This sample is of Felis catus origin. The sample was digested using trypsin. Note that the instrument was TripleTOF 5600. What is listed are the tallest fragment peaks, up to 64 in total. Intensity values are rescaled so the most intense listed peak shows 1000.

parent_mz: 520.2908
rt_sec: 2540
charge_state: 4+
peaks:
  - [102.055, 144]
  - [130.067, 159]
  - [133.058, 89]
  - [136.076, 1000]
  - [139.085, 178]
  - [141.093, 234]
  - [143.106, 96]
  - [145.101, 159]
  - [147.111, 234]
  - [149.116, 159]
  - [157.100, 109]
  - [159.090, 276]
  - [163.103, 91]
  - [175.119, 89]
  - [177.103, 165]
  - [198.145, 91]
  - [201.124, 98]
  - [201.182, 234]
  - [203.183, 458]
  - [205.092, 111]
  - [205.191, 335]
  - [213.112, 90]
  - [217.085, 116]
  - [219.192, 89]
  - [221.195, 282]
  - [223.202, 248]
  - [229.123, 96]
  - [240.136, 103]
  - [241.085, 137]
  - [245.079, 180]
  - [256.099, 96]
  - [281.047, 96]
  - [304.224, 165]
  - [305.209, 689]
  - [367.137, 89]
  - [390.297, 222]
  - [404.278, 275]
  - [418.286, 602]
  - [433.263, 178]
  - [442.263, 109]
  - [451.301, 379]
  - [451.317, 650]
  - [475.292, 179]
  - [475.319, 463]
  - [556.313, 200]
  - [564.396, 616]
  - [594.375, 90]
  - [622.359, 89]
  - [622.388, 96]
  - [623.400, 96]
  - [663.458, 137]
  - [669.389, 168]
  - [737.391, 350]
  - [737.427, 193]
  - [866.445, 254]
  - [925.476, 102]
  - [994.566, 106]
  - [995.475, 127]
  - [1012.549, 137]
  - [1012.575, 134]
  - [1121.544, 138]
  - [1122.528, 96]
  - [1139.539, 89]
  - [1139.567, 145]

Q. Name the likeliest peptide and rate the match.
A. (+304.21)-LGFDEEGSLYVLK(+304.21), probability 99%

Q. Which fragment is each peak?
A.
y1 451.317
y2 564.396
y3 663.458
b1 418.286
b2 475.319
b3 622.388
b4 737.427
b5 866.445
b6 995.475
b8 1139.539
b8-H2O 1121.544
a1 390.297
Imm-E 102.055
Imm-Y 136.076
tag ion 305.209